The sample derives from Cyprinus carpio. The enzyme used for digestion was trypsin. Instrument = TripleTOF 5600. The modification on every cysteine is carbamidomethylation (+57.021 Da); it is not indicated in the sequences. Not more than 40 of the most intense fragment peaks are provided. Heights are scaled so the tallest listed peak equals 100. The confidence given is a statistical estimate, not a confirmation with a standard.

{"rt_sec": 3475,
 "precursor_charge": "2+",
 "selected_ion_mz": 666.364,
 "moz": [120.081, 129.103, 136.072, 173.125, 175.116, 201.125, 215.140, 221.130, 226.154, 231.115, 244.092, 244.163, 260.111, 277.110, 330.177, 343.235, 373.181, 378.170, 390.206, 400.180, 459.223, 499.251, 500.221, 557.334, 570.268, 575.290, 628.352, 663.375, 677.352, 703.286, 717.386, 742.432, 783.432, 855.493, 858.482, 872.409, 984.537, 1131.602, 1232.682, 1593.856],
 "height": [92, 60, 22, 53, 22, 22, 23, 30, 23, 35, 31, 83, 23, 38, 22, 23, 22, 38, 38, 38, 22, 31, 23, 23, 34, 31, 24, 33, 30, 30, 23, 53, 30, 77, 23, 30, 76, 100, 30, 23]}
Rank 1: VTFELNADVVPK
Confidence: 99%
PTMs: none; Elemental formula: C61H98N14O19; Monoisotopic mass: 1330.7133 Da; Cleavages seen: 6 of 11; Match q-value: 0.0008; Observed mass: 1330.713 Da
Labelled peaks: 120.08 (Imm-F), 129.10 (y1-18), 173.13 (a2), 201.13 (b2), 226.15 (y2-18), 244.16 (y2), 330.18 (b3-18), 343.24 (y3), 390.21 (int FEL), 459.22 (b4-18), 557.33 (y5), 855.49 (y8), 872.41 (b8-18), 984.54 (y9), 1131.60 (y10)